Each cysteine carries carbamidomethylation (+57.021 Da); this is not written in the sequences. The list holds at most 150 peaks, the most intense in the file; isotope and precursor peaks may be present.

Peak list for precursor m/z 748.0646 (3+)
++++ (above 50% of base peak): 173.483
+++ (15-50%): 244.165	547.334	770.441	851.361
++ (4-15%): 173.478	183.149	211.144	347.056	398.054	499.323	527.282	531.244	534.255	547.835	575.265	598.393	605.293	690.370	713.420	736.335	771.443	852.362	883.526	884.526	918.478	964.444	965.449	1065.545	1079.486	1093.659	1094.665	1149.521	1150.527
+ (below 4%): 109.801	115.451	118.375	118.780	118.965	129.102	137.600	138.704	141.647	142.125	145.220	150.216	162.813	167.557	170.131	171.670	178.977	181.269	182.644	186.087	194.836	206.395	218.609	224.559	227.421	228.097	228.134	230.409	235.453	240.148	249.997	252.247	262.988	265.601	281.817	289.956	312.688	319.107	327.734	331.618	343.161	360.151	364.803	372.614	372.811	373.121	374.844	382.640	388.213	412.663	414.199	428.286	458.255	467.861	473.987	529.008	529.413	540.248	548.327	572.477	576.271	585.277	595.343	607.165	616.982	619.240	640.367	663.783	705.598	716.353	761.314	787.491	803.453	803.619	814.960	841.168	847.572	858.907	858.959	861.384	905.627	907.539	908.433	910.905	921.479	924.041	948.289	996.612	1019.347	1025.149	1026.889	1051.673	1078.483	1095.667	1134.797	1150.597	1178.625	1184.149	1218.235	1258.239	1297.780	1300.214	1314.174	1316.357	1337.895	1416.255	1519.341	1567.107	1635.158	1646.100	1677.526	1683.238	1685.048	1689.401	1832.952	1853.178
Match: KFEEAMDINAPLLGDVAALPK (confident)
Modifications: none; Share of listed intensity explained: 33%; From protein: RanBD1 domain-containing protein (CHLRE_09g394450v5, A0A2K3DD98); Protein positions: 196-216; Measured neutral mass: 2241.172 Da
Interpreted peaks: 129.102 [y1-H2O]; 244.165 [y2]; 343.161 [internal-DIN]; 414.199 [internal-DINA]; 428.286 [y4]; 499.323 [y5]; 534.255 [b4]; 547.334 [y11++]; 547.835 [y11++ isotope]; 575.265 [b10++]; 595.343 [internal-PLLGDV]; 598.393 [y6]; 605.293 [b5]; 713.420 [y7]; 736.335 [b6]; 770.441 [y8]; 771.443 [y8 isotope]; 851.361 [b7]; 852.362 [b7 isotope]; 883.526 [y9]; 884.526 [y9 isotope]; 964.444 [b8]; 965.449 [b8 isotope]; 996.612 [y10]; 1078.483 [b9]; 1093.659 [y11]; 1094.665 [y11 isotope]; 1095.667 [y11 2nd isotope]; 1149.521 [b10]; 1150.527 [b10 isotope]
Apparently also in the isolation window: GCTLFDLTVDDLK [z=2] - 319.107 [b3]; 690.370 [y6]; 803.453 [y7]; 918.478 [y8]; 1065.545 [y9]; 1178.625 [y10]

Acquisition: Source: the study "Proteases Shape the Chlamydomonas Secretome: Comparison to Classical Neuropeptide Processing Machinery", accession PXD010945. Sample from Chlamydomonas reinhardtii. Recorded for this sample: material: soluble secretome of mating gametes; extract: SDS-PAGE gel slice, tryptic digest. Enzyme: trypsin. The spectra come from Orbitrap Fusion, and fragmentation was by HCD.